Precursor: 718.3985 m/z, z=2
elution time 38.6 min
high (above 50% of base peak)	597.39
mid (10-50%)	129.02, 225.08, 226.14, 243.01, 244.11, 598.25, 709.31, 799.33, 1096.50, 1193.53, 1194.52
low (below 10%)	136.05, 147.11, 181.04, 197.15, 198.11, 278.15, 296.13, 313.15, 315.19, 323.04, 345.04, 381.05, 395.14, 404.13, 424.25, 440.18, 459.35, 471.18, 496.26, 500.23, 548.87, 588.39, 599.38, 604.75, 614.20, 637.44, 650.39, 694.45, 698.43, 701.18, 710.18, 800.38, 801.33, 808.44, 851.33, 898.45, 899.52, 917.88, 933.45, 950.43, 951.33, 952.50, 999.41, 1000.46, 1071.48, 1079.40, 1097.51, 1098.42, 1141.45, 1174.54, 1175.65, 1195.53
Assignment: QNPPTVTVVNAAPK 0.98
PTMs: none | Molecular formula: C63H106N18O20 | Theoretical neutral mass: 1434.7831 Da | Precursor mass error: -0.4 ppm | Explained intensity: 64% | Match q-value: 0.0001
Peak annotations: 597.39: y12++, 244.11: y2, 1193.53: y12, 1096.50: y11, 799.33: y8, 243.01: b2, 129.02: y1-H2O, 1194.52: y12 iso1, 226.14: b2-NH3 or y2-H2O, 709.31: precursor-H2O++, 225.08: b2-H2O, 548.87: y11++, 1097.51: y11 iso1, 898.45: y9, 147.11: y1, 698.43: y7, 800.38: y8 iso1, 315.19: y3, 999.41: y10, 500.23: y5, 1174.54: b12-H2O, 1000.46: y10 iso1, 637.44: b6, 899.52: y9 iso1, 323.04: b3-NH3, 1079.40: y11-NH3

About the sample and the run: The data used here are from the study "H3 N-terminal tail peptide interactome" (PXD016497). The analysed material came from Xenopus laevis. The study asks why the histone variant H3.3, and in particular its serine 31, is required for Xenopus gastrulation. Biotinylated H3.3 N-terminal tail peptides (wild type, S31A, phospho-mimic S31D) were used as baits in pull-downs from interphase or mitotic Xenopus egg extracts to identify proteins attracted or repelled by the S31 change. Experimental condition: material: egg extract; extract: biotinylated H3.3 N-terminal tail peptide pull-down, streptavidin beads. The protease used was trypsin. MS2 spectra: HCD, acquired on Orbitrap Fusion. Fragments were measured at unit resolution, so match them within 0.5 m/z.